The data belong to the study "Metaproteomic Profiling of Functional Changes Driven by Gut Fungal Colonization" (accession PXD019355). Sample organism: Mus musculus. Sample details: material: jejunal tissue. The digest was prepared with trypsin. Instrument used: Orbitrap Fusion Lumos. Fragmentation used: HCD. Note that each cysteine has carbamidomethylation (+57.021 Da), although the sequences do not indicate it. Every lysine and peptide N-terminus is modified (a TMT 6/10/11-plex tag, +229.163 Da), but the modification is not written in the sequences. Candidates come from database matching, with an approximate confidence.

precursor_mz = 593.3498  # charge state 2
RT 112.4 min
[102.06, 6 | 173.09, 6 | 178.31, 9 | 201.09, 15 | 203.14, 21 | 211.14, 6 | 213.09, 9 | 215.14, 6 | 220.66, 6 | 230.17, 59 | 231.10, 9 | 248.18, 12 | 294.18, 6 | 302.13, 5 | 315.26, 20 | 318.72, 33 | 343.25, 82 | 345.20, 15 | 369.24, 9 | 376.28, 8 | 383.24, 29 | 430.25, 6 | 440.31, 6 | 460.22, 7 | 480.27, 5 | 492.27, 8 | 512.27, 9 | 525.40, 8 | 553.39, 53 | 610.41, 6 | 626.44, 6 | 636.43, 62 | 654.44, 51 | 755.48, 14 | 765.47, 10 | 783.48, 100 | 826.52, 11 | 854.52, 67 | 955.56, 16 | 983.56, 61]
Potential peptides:
  LPLTEAELA | 99%
Modifications: only the fixed ones; Formula: C51[13C]4H93N10[15N]O17; Calculated monoisotopic mass: 1184.6855 Da; Share of listed intensity explained: 82%; Cleavages seen: 7 of 8; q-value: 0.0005; Peptide ends: one end was not made by the enzyme; Order taken from the database: L8-A9
Identified fragments:
mz,ion
102.06,imm(E)
173.09,int. EA-CO
201.09,int. EA
203.14,y(2)
211.14,int. PL
213.09,int. TE-H2O
215.14,int. LT
230.17,cleaved tag
231.10,int. TE
302.13,int. TEA
315.26,a(1)
343.25,b(1)
440.31,b(2)
512.27,int. PLTEA
525.40,a(3)
553.39,b(3)
626.44,a(4)
636.43,b(4)-H2O
654.44,b(4)
755.48,a(5)
765.47,b(5)-H2O
783.48,b(5)
826.52,a(6)
854.52,b(6)
955.56,a(7)
983.56,b(7)